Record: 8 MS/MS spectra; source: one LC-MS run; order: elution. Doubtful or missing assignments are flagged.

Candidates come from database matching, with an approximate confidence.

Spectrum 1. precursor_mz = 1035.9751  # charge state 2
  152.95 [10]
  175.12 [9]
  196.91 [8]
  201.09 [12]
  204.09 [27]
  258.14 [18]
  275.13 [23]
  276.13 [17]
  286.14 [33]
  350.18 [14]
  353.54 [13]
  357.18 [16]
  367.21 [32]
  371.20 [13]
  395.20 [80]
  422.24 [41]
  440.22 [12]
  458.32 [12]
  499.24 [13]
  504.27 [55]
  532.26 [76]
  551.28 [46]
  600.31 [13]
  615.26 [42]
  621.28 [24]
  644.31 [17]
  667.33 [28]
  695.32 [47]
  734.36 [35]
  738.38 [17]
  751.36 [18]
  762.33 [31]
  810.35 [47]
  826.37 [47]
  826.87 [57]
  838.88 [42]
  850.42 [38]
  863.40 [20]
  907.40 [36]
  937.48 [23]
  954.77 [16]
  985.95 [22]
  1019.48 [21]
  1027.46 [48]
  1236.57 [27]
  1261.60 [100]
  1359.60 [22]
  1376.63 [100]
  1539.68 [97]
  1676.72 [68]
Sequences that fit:
1) TGVHHYN[Deamidated]GNNIELGTAC[Carbamidomethyl]GR	99%
Monoisotopic mass: 2069.9337 Da
Annotation: y1 = 175.12, b3 = 258.14, HH internal = 275.13, NIE internal = 357.18, a4 = 367.21, b4 = 395.20, a5 = 504.27, b5 = 532.26, y6 = 621.28, a6 = 667.33, b6 = 695.32, y7 = 734.36, b7 = 810.35, y15^2+ = 838.88, y8 = 863.40, y16^2+ = 907.40, precursor-NH3^2+ = 1027.46, y12 = 1261.60, y13-NH3 = 1359.60, y13 = 1376.63, y14 = 1539.68, y15 = 1676.72

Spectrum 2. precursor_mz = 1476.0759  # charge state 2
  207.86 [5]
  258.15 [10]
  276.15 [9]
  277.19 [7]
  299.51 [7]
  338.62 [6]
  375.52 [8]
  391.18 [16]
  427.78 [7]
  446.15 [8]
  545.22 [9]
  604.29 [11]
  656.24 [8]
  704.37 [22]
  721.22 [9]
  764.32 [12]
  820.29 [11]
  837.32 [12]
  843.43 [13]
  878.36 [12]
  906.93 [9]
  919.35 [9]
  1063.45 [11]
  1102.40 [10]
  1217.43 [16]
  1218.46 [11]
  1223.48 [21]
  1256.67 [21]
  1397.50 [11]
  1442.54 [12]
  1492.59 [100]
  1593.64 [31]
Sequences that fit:
1) YEGC[Carbamidomethyl]GGNVNNYETPGDC[Carbamidomethyl]GQNC[Carbamidomethyl]NVDEK picked at isotope +1	85%
Monoisotopic mass: 2949.1236 Da
Annotation: y2-H2O = 258.15, y2 = 276.15, y3 = 391.18, y5 = 604.29, b7-NH3 = 721.22, y6 = 764.32, b8-NH3 = 820.29, b8 = 837.32, y7 = 878.36, y9 = 1063.45, y10 = 1223.48, y13 = 1492.59, y14 = 1593.64

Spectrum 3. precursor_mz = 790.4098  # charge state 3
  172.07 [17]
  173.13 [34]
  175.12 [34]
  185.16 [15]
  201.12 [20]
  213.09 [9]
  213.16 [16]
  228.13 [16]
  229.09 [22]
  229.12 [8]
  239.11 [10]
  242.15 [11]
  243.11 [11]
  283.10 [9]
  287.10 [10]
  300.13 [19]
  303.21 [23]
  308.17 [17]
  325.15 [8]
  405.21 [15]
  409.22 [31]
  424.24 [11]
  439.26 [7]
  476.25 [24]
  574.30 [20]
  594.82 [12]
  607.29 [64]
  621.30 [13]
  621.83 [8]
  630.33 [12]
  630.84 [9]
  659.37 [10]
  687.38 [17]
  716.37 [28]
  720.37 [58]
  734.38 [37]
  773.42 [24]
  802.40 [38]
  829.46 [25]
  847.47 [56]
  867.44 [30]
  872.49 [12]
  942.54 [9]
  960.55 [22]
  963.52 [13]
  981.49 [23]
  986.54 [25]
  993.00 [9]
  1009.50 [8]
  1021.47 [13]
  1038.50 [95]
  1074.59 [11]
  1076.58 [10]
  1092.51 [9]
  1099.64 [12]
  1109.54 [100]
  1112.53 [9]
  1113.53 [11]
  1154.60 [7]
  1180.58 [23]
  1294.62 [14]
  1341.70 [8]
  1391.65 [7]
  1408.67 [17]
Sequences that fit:
1) LGHTPDILINNAAGNFIMATER picked at isotope +1	99%
Monoisotopic mass: 2367.2005 Da
Annotation: GN internal = 172.07, y1 = 175.12, DI-CO internal = 201.12, PD internal = 213.09, IN internal = 228.13, NN internal = 229.09, DI internal = 229.12, HT internal = 239.11, AGN internal = 243.11, NNA internal = 300.13, b3 = 308.17, y3 = 405.21, b4 = 409.22, b8^2+ = 424.24, PDIL internal = 439.26, y4 = 476.25, b11^2+ = 594.82, y5 = 607.29, b6 = 621.30, b12-NH3^2+ = 621.83, b7-H2O = 716.37, y6 = 720.37, b7 = 734.38, b8-H2O = 829.46, b8 = 847.47, y7 = 867.44, b9-H2O = 942.54, b9 = 960.55, y8 = 981.49, y9-NH3 = 1021.47, y9 = 1038.50, b10 = 1074.59, y10-NH3 = 1092.51, y10 = 1109.54, y11 = 1180.58, y12 = 1294.62, y13 = 1408.67

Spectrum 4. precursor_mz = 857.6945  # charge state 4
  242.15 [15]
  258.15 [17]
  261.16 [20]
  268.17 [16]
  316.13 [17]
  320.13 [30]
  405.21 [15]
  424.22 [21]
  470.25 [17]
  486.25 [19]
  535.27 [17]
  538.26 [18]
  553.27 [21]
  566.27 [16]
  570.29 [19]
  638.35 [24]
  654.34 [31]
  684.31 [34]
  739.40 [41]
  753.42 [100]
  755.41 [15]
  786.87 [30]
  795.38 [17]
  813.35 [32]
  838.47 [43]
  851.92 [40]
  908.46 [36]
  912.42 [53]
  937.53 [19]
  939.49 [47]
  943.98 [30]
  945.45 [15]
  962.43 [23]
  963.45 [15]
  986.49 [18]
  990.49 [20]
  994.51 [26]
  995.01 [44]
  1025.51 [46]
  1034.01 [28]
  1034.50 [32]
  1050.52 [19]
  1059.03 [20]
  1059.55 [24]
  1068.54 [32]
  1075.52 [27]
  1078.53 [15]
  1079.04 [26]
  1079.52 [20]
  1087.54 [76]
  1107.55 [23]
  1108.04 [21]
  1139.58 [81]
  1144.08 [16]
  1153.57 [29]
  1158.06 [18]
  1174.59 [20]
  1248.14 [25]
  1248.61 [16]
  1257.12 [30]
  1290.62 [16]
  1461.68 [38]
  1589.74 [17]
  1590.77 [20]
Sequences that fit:
1) KLDEPAVWEALGETALLQGNHQIVEMSYQR picked at isotope +2	90%
Monoisotopic mass: 3424.7085 Da
Annotation: LQ internal = 242.15, PAV internal = 268.17, WE internal = 316.13, b8^2+ = 470.25, b4 = 486.25, y4 = 553.27, b10^2+ = 570.29, b6 = 654.34, y5 = 684.31, b7 = 753.42, y13-NH3^2+ = 786.87, y13^2+ = 795.38, y6 = 813.35, y14^2+ = 851.92, y15^2+ = 908.46, y7 = 912.42, b8 = 939.49, y16^2+ = 943.98, y17^2+ = 994.51, y17^2+ isotope = 995.01, y8 = 1025.51, b9-H2O = 1050.52, y18^2+ = 1059.03, b20-H2O^2+ = 1059.55, b9 = 1068.54, y19-H2O^2+ = 1078.53, y19-NH3^2+ = 1079.04, y19^2+ = 1087.54, b10 = 1139.58, y20^2+ = 1144.08, y9 = 1153.57, y10 = 1290.62, y12 = 1461.68, y13 = 1589.74

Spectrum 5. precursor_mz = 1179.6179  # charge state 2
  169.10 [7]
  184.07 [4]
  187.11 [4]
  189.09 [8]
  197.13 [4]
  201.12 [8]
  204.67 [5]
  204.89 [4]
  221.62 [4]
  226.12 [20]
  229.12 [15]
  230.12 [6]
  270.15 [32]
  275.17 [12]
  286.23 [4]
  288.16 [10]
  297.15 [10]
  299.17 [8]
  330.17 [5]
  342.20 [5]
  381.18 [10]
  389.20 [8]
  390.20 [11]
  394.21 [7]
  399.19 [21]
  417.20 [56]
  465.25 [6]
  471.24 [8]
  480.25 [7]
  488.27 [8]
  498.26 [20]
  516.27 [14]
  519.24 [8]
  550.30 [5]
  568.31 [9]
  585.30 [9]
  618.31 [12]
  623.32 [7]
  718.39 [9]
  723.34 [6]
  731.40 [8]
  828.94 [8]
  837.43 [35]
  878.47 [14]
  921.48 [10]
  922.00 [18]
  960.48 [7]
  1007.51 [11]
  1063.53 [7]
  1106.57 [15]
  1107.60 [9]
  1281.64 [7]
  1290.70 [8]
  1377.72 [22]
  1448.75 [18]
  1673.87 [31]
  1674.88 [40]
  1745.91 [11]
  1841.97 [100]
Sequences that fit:
1) TSVEVPAPQAGTIVEFLVEDGAK picked at isotope +1	99%
Monoisotopic mass: 2356.2162 Da
Annotation: PA internal = 169.10, SV internal = 187.11, b2 = 189.09, VP internal = 197.13, y2-NH3 = 201.12, PQ internal = 226.12, VE internal = 229.12, VE internal isotope = 230.12, b3-H2O = 270.15, y3 = 275.17, b3 = 288.16, APQ internal = 297.15, IVE internal = 342.20, a4 = 389.20, y4 = 390.20, PAPQ internal = 394.21, b4-H2O = 399.19, b4 = 417.20, PAPQA internal = 465.25, a5 = 488.27, b5-H2O = 498.26, b5 = 516.27, y5 = 519.24, PQAGTI internal = 568.31, y6 = 618.31, y7 = 731.40, y16-NH3^2+ = 828.94, y16^2+ = 837.43, y8 = 878.47, y18^2+ = 921.48, y9 = 1007.51, y10 = 1106.57, y13 = 1377.72, y14 = 1448.75, y16 = 1673.87, y16 isotope = 1674.88, y18 = 1841.97

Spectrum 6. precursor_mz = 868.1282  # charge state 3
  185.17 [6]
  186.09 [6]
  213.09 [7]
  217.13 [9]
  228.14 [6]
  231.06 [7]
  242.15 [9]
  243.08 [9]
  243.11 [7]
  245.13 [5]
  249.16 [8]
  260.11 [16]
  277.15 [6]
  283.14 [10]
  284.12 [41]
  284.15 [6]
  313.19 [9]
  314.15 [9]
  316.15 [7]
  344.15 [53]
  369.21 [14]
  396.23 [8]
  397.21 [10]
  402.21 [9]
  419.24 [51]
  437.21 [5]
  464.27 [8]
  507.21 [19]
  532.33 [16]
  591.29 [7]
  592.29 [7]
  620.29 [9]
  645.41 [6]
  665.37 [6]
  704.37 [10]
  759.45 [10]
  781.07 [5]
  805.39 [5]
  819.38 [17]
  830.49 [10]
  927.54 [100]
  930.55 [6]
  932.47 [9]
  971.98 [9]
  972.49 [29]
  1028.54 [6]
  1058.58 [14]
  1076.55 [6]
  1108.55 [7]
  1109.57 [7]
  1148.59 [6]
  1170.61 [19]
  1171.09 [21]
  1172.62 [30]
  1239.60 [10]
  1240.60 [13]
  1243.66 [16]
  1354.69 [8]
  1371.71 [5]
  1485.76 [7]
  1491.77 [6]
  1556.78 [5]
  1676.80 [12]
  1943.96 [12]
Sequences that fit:
1) DDLYLQALLANQANMPANLLPFR picked at isotope +1	99%
Monoisotopic mass: 2600.3421 Da
Annotation: AN internal = 186.09, PF-CO internal = 217.13, NL internal = 228.14, b2 = 231.06, LQ internal = 242.15, NQ internal = 243.11, PF internal = 245.13, LY-CO internal = 249.16, LY internal = 277.15, PAN internal = 283.14, LQA internal = 313.19, ANQ internal = 314.15, a3 = 316.15, b3 = 344.15, PANL internal = 396.23, y3-NH3 = 402.21, y3 = 419.24, y8^2+ = 464.27, b4 = 507.21, y4 = 532.33, b5 = 620.29, y5 = 645.41, y6 = 759.45, b7 = 819.38, y7 = 830.49, y8 = 927.54, b8 = 932.47, b9-NH3 = 1028.54, y9 = 1058.58, y10 = 1172.62, y11 = 1243.66, y12-NH3 = 1354.69, y12 = 1371.71, y13 = 1485.76

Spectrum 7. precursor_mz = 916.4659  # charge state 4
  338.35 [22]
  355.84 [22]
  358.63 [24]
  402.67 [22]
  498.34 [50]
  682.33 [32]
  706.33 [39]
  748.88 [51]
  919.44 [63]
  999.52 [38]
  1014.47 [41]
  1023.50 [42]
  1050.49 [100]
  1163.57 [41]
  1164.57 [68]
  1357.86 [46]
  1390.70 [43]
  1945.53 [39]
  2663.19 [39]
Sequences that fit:
1) QNIFFAHQTIQNAC[Carbamidomethyl]ATQALINLLMNVEDTDVK picked at isotope +2	45%
2) QN[Deamidated]IFFAHQTIQNAC[Carbamidomethyl]ATQALINLLMNVEDTDVK picked at isotope +1	5%
3) QNIFFAHQTIQN[Deamidated]AC[Carbamidomethyl]ATQALINLLMNVEDTDVK picked at isotope +1	5%
Annotation under the best match: y6 = 706.33, b13-NH3^2+ = 748.88, y8 = 919.44, b18-NH3^2+ = 1014.47, y9 = 1050.49, y10 = 1163.57, y10 isotope = 1164.57, y12 = 1390.70

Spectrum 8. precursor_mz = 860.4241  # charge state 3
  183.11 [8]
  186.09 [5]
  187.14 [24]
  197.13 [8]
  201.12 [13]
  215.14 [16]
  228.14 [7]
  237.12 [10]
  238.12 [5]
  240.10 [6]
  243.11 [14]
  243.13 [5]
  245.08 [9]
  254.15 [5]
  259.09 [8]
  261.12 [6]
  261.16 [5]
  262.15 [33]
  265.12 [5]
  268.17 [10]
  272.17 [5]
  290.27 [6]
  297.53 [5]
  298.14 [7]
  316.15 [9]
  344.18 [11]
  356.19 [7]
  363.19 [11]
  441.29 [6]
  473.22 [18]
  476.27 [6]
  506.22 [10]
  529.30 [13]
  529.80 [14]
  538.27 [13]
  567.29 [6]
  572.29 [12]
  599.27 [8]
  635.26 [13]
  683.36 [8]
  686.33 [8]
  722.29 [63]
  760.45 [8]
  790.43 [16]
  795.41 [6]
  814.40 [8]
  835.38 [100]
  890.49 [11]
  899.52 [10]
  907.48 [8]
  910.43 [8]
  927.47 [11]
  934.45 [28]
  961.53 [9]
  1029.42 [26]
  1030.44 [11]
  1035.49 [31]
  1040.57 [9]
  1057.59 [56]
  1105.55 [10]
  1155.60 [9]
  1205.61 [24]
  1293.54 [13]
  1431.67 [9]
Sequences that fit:
1) TLEEVNQLLDSMGLTVLSEEDSR picked at isotope +1	99%
Monoisotopic mass: 2577.2480 Da
Annotation: TV-H2O internal = 183.11, a2 = 187.14, b2-H2O = 197.13, TV internal = 201.12, b2 = 215.14, NQ internal = 243.11, LE internal = 243.13, ED internal = 245.08, EE internal = 259.09, y2 = 262.15, LDS-H2O internal = 298.14, LDS internal = 316.15, b3 = 344.18, NQL internal = 356.19, b4 = 473.22, y4 = 506.22, b5 = 572.29, y5 = 635.26, b6 = 686.33, y6 = 722.29, b7 = 814.40, y7 = 835.38, b8 = 927.47, y8 = 934.45, y9 = 1035.49, b9 = 1040.57, b10 = 1155.60, y11 = 1205.61

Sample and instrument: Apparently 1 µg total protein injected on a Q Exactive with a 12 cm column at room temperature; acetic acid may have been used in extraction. Enzyme: trypsin. Dissociation method: HCD.